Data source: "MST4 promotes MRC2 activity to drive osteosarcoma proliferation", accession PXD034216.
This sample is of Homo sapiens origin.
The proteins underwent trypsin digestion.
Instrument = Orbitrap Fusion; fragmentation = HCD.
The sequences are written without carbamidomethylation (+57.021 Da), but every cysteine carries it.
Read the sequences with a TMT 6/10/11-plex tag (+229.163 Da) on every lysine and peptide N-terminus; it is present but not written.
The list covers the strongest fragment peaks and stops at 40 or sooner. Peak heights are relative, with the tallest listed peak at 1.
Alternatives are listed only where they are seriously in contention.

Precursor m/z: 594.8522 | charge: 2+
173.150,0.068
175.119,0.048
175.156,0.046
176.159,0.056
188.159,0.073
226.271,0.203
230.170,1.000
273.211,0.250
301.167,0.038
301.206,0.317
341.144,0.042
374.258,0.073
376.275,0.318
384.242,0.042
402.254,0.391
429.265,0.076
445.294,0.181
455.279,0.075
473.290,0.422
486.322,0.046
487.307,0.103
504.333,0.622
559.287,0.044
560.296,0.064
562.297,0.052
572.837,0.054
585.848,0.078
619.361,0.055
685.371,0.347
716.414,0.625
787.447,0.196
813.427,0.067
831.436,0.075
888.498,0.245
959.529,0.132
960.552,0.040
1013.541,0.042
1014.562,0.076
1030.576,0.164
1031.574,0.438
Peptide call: ATAPDQK
Conf.: 99%
Modified residues: only the fixed ones
Intensity explained: 75%
Bonds covered: 6 of 6
From protein: Microtubule nucleation factor SSNA1 (SSNA1, O43805)
Location: 106-112
Order not shown by the fragments: none
Annotation: tag ion = 230.170; a1 = 273.211; b1 = 301.206; int(PDQ) = 341.144; a2 = 374.258; y1 = 376.275; b2-H2O = 384.242; b2 = 402.254; a3 = 445.294; b3-H2O = 455.279; b3 = 473.290; y2-H2O = 486.322; y2-NH3 = 487.307; y2 = 504.333; p-H2O^2+ = 585.848; y3 = 619.361; b5 = 685.371; y4 = 716.414; y5 = 787.447; b6 = 813.427; y6 = 888.498